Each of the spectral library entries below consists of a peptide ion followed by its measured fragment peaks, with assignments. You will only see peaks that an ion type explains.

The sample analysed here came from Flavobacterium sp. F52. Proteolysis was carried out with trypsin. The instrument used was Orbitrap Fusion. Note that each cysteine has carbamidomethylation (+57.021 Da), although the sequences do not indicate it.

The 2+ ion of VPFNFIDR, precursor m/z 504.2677
(245.128 118) (PF internal)
(359.170 93) (PFN internal)
(376.187 41) (FID internal)
(403.230 179) (y3)
(454.733 914) (y7++)
(458.242 57) (b4)
(495.755 50) (p-NH3++)
(506.236 64) (PFNF internal)
(550.293 333) (y4)
(647.316 78) (y5-NH3)
(664.338 999) (y5)
(794.375 51) (y6-NH3)
(811.407 919) (y6)
(908.458 511) (y7)
Match probability: 99%

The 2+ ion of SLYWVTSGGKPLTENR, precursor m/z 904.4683
(289.164 208) (y2)
(364.187 327) (b3)
(519.252 131) (y4)
(550.269 253) (b4)
(580.300 304) (y11++)
(621.334 244) (y12-NH3++)
(629.838 327) (y12++)
(649.330 197) (b5)
(722.877 480) (y13++)
(723.384 489) (y13++ iso1)
(729.386 999) (y6)
(804.410 433) (y14++)
(837.412 100) (b7)
(876.426 175) (b8-H2O)
(895.467 115) (p-H2O++)
(895.959 225) (p-NH3++)
(914.500 96) (y8)
(971.529 234) (y9)
(1058.557 204) (y10)
(1159.601 323) (y11)
(1258.677 171) (y12)
Match probability: 99%

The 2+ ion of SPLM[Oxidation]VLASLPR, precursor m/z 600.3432
(272.175 191) (y2)
(298.177 174) (b3)
(358.179 191) (PLM[Oxidation] internal)
(385.257 175) (y3)
(445.212 509) (b4)
(472.285 293) (y4)
(508.298 156) (y9++)
(543.322 999) (y5)
(544.280 178) (b5)
(556.826 418) (y10++)
(568.343 553) (p-CH4SO++)
(591.341 389) (p-H2O++)
(638.398 130) (y6-H2O)
(641.372 303) (PLM[Oxidation]VLA internal)
(656.408 852) (y6)
(755.471 954) (y7)
(838.515 449) (y8-CH4SO)
(902.515 425) (y8)
(951.599 150) (y9-CH4SO)
Match probability: 99%

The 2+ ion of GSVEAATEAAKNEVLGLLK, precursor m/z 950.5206
(244.131 423) (b3)
(373.171 350) (b4)
(430.303 576) (y4)
(444.208 693) (b5)
(497.234 306) (b6-H2O)
(515.246 518) (b6)
(543.389 875) (y5)
(598.282 230) (b7-H2O)
(616.295 503) (b7)
(629.797 262) (b13++)
(693.399 299) (y13++)
(727.327 397) (b8-H2O)
(728.913 423) (y14++)
(729.418 602) (y14++ iso1)
(764.384 777) (b16++)
(816.375 594) (b9)
(820.925 536) (b17++)
(878.489 288) (y17++)
(885.533 521) (y8)
(887.413 328) (b10)
(941.517 485) (p-H2O++)
(942.009 999) (p-NH3++)
(1084.671 572) (y10)
(1155.712 310) (y11)
Match probability: 99%

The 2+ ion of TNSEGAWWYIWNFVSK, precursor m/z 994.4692
(480.272 130) (y4)
(489.192 108) (b5)
(542.219 185) (b6-H2O)
(543.202 241) (b6-NH3)
(560.230 347) (b6)
(576.306 97) (y5-H2O)
(594.324 347) (y5)
(728.301 140) (b7-H2O)
(746.311 394) (b7)
(780.401 999) (y6)
(878.423 112) (y14-NH3++)
(893.484 303) (y7)
(894.486 339) (y7 iso1)
(915.360 174) (b8-NH3)
(932.391 129) (b8)
(985.458 195) (p-H2O++)
(985.960 329) (p-NH3++)
(1056.545 488) (y8)
(1242.645 104) (y9)
Match probability: 99%

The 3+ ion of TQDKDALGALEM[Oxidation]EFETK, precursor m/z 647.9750
(377.204 266) (y3)
(450.724 361) (b9++)
(521.739 291) (y8++)
(524.271 313) (y4)
(626.641 128) (p-CH4SO+++)
(642.312 187) (y11++)
(653.311 350) (y5)
(659.298 590) (b6)
(772.382 335) (b7)
(800.348 696) (y6)
(829.402 452) (b8)
(900.437 999) (b9)
(911.379 229) (y7-H2O)
(929.390 948) (y7)
(1013.533 152) (b10)
(1042.470 318) (y8)
Match probability: 99%